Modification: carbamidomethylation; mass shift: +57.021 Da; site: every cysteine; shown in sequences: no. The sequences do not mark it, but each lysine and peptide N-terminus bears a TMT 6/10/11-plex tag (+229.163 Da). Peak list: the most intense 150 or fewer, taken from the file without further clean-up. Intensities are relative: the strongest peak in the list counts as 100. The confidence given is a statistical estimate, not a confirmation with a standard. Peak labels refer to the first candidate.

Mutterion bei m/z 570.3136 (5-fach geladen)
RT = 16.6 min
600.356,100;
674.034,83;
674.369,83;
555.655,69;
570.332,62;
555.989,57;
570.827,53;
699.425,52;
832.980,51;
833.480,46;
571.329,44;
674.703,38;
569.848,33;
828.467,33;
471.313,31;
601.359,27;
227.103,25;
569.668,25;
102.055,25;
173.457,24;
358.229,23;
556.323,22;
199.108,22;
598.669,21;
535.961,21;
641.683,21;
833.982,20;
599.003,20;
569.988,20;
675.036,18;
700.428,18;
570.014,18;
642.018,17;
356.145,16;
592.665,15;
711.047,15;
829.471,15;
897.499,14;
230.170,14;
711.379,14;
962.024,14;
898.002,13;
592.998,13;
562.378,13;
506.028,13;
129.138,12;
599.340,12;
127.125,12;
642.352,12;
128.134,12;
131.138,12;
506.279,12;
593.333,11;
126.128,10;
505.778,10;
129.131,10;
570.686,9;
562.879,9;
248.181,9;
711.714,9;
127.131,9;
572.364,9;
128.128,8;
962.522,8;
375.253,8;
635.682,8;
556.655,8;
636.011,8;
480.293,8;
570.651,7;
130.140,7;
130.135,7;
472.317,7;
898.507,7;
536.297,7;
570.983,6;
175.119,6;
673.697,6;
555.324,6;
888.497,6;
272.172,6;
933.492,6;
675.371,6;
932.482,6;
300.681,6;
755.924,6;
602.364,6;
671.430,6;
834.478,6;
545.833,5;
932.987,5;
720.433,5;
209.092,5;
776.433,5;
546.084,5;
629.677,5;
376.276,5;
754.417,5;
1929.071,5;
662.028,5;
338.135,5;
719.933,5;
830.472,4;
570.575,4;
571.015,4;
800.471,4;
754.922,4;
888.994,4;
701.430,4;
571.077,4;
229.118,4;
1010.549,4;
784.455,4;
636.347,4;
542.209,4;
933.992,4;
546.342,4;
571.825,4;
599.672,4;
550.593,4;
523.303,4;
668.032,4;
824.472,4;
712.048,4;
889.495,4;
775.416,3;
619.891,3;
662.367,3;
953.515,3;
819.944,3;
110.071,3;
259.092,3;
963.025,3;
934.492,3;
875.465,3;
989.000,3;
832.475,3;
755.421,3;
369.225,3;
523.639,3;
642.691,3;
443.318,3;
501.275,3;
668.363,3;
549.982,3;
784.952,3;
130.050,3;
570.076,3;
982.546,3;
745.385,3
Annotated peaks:
175.119 y1 +R
272.172 y2 +P
562.378 y5(2+) +KHK
375.253 y5(3+)
619.891 y6(2+) +N[+0.9840]
719.933 y8(2+) +AE
480.293 y8(3+)
784.455 y9(2+) +E
523.303 y9(3+)
832.980 y10(2+) +P
555.655 y10(3+)
897.499 y11(2+) +E
598.669 y11(3+)
962.024 y12(2+) +E
641.683 y12(3+)
1010.549 y13(2+) +P
674.034 y13(3+)
358.229 b1 +Q
471.313 b2 +L
600.356 b3 +E
699.425 b4 +V
828.467 b5 +E
824.472 y10-NH3(2+)
888.497 y11-H2O(2+)
953.515 y12-NH3(2+)
443.318 a2
572.364 a3
671.430 a4
800.471 a5
199.108 int EP-CO
209.092 int EP-H2O
227.103 int EP
229.118 int EV
259.092 int EE
338.135 int EPE-H2O
356.145 int EPE
542.209 int PEAEN[+0.9840]
102.055 immonium E
110.071 immonium H
230.170 whole tag
126.128 tag reporter
127.125 tag reporter
127.131 tag reporter
128.128 tag reporter
128.134 tag reporter
129.131 tag reporter
129.138 tag reporter
130.135 tag reporter
130.140 tag reporter
131.138 tag reporter
472.317 b2 13C
523.639 y9(3+) 13C
555.989 y10(3+) 13C
556.323 y10(3+) 13C2
556.655 y10(3+) 13C3
562.879 y5(2+) 13C
599.003 y11(3+) 13C
599.340 y11(3+) 13C2
599.672 y11(3+) 13C3
601.359 b3 13C
602.364 b3 13C2
642.018 y12(3+) 13C
642.352 y12(3+) 13C2
642.691 y12(3+) 13C3
674.369 y13(3+) 13C
674.703 y13(3+) 13C2
675.036 y13(3+) 13C3
700.428 b4 13C
701.430 b4 13C2
720.433 y8(2+) 13C
784.952 y9(2+) 13C
829.471 b5 13C
830.472 b5 13C2
833.480 y10(2+) 13C
833.982 y10(2+) 13C2
834.478 y10(2+) 13C3
888.994 y11-H2O(2+) 13C
889.495 y11-H2O(2+) 13C2
898.002 y11(2+) 13C
898.507 y11(2+) 13C2
962.522 y12(2+) 13C
963.025 y12(2+) 13C2
Peptide call: QLEVEPEEPEAEN[+0.9840]KHKPR
Posterior probability: 0.99
Modified residues: deamidation on N13 | Precursor error: -2.3 ppm | Explained intensity: 68% | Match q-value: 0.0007 | From protein: Lon protease homolog, mitochondrial (LONP1, P36776) | Taxon: Homo sapiens | Neutral mass: 2846.532 Da | Stretches of unproven order: A11-E12, K14-K16

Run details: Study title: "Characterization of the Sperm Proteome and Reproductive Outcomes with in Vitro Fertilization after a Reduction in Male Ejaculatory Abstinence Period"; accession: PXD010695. The origin of the sample is Homo sapiens. The sample: material: sperm from semen; clinical group: normal. The protein sample was treated with trypsin for digestion. Instrument: Orbitrap Fusion (fragmentation by HCD).